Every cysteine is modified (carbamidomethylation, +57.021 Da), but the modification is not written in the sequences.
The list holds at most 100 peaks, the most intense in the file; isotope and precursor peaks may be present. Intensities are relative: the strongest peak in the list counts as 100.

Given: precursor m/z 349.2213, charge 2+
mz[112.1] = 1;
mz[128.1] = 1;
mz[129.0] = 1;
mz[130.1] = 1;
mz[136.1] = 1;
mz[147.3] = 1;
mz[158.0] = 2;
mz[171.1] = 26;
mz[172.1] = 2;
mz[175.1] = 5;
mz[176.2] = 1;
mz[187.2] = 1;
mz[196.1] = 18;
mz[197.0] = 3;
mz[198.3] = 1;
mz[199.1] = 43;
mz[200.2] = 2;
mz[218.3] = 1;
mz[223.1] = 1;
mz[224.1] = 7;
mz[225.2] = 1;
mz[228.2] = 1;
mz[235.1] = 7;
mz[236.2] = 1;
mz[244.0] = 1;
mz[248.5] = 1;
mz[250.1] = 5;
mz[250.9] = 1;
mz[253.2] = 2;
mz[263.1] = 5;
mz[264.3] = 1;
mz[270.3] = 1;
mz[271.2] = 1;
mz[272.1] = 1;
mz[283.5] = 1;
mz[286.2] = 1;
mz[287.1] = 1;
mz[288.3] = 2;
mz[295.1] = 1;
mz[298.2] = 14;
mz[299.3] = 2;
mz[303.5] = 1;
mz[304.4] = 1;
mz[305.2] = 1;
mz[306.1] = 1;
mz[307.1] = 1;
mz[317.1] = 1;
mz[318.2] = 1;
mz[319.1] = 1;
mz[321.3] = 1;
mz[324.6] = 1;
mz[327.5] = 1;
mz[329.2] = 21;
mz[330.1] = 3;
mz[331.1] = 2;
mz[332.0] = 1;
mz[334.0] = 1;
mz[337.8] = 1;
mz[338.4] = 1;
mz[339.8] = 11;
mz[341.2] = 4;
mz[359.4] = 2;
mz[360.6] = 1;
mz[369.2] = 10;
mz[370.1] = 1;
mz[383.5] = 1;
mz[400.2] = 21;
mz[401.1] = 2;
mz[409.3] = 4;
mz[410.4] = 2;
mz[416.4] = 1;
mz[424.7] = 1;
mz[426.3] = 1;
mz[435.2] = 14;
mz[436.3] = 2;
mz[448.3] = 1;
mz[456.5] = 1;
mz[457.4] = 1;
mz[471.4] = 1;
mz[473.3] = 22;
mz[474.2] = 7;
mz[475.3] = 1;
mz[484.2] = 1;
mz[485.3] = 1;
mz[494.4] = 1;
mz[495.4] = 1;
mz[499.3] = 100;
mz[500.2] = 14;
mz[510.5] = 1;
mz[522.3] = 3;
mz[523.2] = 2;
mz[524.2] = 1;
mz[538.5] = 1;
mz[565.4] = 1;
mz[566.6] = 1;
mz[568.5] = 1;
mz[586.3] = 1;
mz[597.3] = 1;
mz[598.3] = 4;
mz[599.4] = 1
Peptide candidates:
#1 VVVAGPR (almost certain)
Modified residues: none; Molecular formula: C31H56N10O8; Monoisotopic mass: 696.4283 Da; Explained intensity: 61%; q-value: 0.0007; Source protein: 4-hydroxy-tetrahydrodipicolinate reductase (dapB, A0A7V9Z6Y3); Organism: Thermaerobacillus caldiproteolyticus; Measured neutral mass: 696.428 Da; Residues whose order the peaks leave open: G5-P6
Assignments: 171.1 -> a2, 175.1 -> y1, 199.1 -> b2, 250.1 -> y5++, 298.2 -> b3, 329.2 -> y3, 369.2 -> b4, 370.1 -> b4 isotope, 400.2 -> y4, 401.1 -> y4 isotope, 499.3 -> y5, 500.2 -> y5 isotope, 598.3 -> y6, 599.4 -> y6 isotope

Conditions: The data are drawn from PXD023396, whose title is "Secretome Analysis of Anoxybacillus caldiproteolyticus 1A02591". Sample origin: Thermaerobacillus caldiproteolyticus. Sample conditions: strain: 1A02591; material: culture supernatant (secretome); medium: casein medium (0.3% casein, 0.2% yeast extract, artificial seawater, pH 7.5); time: 12 h growth at 55°C; extract: TCA/acetone precipitated proteins, trypsin digest; genome: JAEILW000000000. Proteins were cut into peptides with trypsin. MS instrument: LTQ Orbitrap Elite | fragmentation: CID. Fragment m/z values are accurate only to about 0.5.